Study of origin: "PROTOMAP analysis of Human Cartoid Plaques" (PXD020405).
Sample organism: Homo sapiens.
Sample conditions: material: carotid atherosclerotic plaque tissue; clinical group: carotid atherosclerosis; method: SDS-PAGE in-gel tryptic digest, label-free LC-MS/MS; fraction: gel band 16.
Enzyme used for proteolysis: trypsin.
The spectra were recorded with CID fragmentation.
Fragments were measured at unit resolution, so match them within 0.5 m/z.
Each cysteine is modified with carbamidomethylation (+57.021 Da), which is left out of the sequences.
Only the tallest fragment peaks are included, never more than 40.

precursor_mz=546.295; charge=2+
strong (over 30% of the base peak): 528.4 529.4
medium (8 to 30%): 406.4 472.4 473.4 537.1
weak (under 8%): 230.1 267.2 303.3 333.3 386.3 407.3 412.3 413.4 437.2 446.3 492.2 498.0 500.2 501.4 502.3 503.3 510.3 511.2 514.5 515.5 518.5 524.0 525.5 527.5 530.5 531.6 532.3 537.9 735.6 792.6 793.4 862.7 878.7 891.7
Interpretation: LSVGSVYRPN
ID confidence: 55%
Precursor neutral mass: 1090.575 Da
Identified fragments:
386.3	y3
515.5	a6
525.5	b6-18
532.3	y4-17
537.1	parent-18(2+)
735.6	y6
792.6	y7
862.7	b8
891.7	y8